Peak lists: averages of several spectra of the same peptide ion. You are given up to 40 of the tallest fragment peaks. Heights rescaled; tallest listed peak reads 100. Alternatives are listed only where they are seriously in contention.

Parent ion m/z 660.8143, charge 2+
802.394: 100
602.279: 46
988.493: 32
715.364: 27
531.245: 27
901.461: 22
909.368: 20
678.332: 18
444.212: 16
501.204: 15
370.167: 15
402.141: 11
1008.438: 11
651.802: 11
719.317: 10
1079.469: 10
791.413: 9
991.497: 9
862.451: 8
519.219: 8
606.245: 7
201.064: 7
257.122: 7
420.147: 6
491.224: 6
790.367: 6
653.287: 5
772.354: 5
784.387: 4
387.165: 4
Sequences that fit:
1. SGGMSVSLASPDGR, 99%
Monoisotopic mass: 1319.6140 Da
Explained intensity: 73%
Bond coverage: 7 of 13
Residues whose order the peaks leave open: S1-M4, P11-R14
Annotated peaks: 402.141 b5-H2O | 420.147 b5 | 444.212 y4 | 491.224 a6 | 501.204 b6-H2O | 519.219 b6 | 531.245 y5 | 602.279 y6 | 606.245 b7 | 651.802 p-H2O(2+) | 715.364 y7 | 772.354 b9-H2O | 784.387 y8-H2O | 790.367 b9 | 802.394 y8 | 901.461 y9 | 988.493 y10

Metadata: Sample source (organism): Zea mays. Spectra were acquired by CID fragmentation.